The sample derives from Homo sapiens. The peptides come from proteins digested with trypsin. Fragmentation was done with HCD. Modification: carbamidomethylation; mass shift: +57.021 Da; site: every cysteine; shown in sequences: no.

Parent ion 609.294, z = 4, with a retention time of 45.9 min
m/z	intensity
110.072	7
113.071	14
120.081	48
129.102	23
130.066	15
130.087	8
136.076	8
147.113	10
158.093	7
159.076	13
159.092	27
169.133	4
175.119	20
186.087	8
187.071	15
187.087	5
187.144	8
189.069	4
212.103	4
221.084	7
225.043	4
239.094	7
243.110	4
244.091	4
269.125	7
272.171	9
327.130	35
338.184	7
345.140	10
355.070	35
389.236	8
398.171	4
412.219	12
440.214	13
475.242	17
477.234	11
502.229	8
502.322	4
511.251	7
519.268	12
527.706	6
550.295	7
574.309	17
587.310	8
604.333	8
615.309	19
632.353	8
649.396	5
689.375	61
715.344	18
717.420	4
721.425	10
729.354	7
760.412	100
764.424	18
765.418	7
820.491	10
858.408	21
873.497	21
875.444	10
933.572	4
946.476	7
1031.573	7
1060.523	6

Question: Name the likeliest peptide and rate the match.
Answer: {"REESIWGFPGNTNADSVVHYR": 0.99}

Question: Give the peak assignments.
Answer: 110.072 [H immonium], 120.081 [F immonium], 136.076 [Y immonium], 158.093 [y1-NH3+], 159.076 [internal AD-CO], 159.092 [W immonium], 175.119 [y1+], 186.087 [internal NA], 187.071 [internal AD], 269.125 [b2-NH3+], 338.184 [y2+], 398.171 [b3-NH3+], 475.242 [y3+], 477.234 [y13+++], 502.229 [b4+], 574.309 [y4+], 615.309 [b5+], 715.344 [y13++], 760.412 [y6+], 858.408 [b7+], 875.444 [y7+], 946.476 [y8+], 1060.523 [y9+]

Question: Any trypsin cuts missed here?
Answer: The sequence shows 1: after R1.